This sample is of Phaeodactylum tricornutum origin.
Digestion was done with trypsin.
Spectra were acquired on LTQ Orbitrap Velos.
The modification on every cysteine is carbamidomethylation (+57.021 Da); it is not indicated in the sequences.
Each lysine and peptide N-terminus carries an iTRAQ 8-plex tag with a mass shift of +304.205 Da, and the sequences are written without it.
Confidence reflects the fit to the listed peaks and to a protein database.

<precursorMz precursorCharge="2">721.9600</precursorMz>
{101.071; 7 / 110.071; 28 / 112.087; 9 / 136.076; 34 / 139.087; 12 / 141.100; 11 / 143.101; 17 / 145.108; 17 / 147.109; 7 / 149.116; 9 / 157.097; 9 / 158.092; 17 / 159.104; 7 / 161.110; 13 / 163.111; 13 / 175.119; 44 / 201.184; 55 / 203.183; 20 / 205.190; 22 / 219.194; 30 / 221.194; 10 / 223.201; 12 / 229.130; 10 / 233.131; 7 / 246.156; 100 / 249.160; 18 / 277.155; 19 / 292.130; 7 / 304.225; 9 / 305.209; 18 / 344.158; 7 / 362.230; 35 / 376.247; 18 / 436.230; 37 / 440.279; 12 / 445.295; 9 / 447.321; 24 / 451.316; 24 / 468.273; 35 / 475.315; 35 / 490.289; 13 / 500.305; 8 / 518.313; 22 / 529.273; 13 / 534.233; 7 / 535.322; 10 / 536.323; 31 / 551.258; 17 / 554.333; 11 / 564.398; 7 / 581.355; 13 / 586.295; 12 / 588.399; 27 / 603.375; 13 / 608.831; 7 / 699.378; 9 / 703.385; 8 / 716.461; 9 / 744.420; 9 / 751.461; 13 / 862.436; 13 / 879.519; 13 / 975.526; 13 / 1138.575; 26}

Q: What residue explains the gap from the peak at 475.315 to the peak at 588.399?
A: The step is 113.084; leucine or isoleucine (L/I) has residue mass 113.084 and matches it.

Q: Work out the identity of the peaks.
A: 451.316: y_1, 564.398: y_2, 362.230: b_1, 475.315: b_2, 588.399: b_3, 751.461: b_4, 879.519: b_5, 447.321: a_2, 101.071: immonium Q, 136.076: immonium Y, 305.209: tag ion

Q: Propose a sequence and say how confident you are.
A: {"GILYQIK": "very high, 99%"}

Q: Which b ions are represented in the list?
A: b1, b2, b3, b4 and b5.